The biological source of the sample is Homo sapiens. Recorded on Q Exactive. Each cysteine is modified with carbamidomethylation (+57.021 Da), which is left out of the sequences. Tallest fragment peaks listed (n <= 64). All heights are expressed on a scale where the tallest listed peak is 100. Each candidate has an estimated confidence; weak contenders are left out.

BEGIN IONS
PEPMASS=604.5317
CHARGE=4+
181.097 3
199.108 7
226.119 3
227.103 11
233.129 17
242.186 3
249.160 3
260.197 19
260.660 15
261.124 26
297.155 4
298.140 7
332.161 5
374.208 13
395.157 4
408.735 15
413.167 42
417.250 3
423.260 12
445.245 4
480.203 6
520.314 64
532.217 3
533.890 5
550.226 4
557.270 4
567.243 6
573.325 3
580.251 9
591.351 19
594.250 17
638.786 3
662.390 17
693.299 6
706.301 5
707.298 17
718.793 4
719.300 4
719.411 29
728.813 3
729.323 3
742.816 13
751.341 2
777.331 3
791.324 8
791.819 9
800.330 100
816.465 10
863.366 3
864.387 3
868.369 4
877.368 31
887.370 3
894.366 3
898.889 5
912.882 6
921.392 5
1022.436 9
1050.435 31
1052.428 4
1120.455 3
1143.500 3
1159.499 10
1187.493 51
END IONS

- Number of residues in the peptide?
  Residues: 21.

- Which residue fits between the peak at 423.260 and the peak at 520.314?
  The two peaks differ by 97.054; this matches proline (P), residue mass 97.053.

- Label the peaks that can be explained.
  199.108 int PE-CO, 226.119 int PGA, 227.103 int PE, 233.129 int PY-CO, 242.186 y2-H2O, 260.197 y2, 260.660 y4(2+), 261.124 int PY, 297.155 int PGAA, 298.140 int PEA, 332.161 int APY, 374.208 int PYL, 408.735 y8(2+), 413.167 int PEAD, 423.260 y3, 445.245 int APYL, 480.203 b3, 520.314 y4, 533.890 b13(3+), 557.270 int PGAAPY, 567.243 int PEADPG, 591.351 y5, 594.250 b9(2+), 662.390 y6, 706.301 b5, 707.298 b11(2+), 719.411 y7, 742.816 b12(2+), 791.324 b13-H2O(2+), 791.819 b13-NH3(2+), 800.330 b13(2+), 816.465 y8, 868.369 b15-H2O(2+), 877.368 b15(2+), 912.882 b16(2+), 921.392 b7, 1022.436 a8, 1050.435 b8, 1159.499 a9, 1187.493 b9

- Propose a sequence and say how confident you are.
  YCRPESQEHPEADPGAAPYLK
How sure: 99%
Close rivals: -